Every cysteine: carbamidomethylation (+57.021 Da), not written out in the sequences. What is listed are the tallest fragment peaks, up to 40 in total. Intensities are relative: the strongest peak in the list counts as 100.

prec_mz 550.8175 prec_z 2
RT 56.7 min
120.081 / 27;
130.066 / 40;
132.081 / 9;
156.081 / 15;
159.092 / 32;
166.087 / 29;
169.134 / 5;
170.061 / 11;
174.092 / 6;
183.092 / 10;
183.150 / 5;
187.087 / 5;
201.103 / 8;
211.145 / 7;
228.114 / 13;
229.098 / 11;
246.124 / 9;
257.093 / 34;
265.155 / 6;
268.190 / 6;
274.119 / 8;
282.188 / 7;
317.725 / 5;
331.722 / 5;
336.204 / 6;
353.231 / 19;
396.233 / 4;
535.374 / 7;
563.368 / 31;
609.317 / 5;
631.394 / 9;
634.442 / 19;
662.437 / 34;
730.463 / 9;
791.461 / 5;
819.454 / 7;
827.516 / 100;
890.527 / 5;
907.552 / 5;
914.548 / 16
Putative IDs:
- WSPVRPLVF (prob. 99%)
Mods: none
Molecular formula: C55H81N13O11
Mass error: +2.4 ppm
Share of listed intensity explained: 60%
From protein: Cytoplasmic dynein 2 intermediate chain 2 (DYNC2I2, Q96EX3)
Protein positions: 443-451
Neutral mass: 1099.620 Da
Order not shown by the fragments: R5-L7
Annotated peaks:
120.081 / 27 "imm. F";
130.066 / 40 "?";
132.081 / 9 "?";
156.081 / 15 "?";
159.092 / 32 "imm. W";
166.087 / 29 "y1+";
169.134 / 5 "?";
170.061 / 11 "?";
174.092 / 6 "?";
183.092 / 10 "?";
183.150 / 5 "int(PL-CO)";
187.087 / 5 "?";
201.103 / 8 "?";
211.145 / 7 "int(PL)";
228.114 / 13 "?";
229.098 / 11 "?";
246.124 / 9 "a2+";
257.093 / 34 "?";
265.155 / 6 "y2+";
268.190 / 6 "?";
274.119 / 8 "b2+";
282.188 / 7 "?";
317.725 / 5 "?";
331.722 / 5 "?";
336.204 / 6 "?";
353.231 / 19 "int(PVR)";
396.233 / 4 "?";
535.374 / 7 "?";
563.368 / 31 "int(PVRPL)";
609.317 / 5 "b5-NH3+";
631.394 / 9 "y5+";
634.442 / 19 "?";
662.437 / 34 "int(PVRPLV)";
730.463 / 9 "y6+";
791.461 / 5 "?";
819.454 / 7 "b7-NH3+";
827.516 / 100 "y7+";
890.527 / 5 "?";
907.552 / 5 "?";
914.548 / 16 "y8+"

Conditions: The sample originates from Homo sapiens. Fragmentation technique: HCD.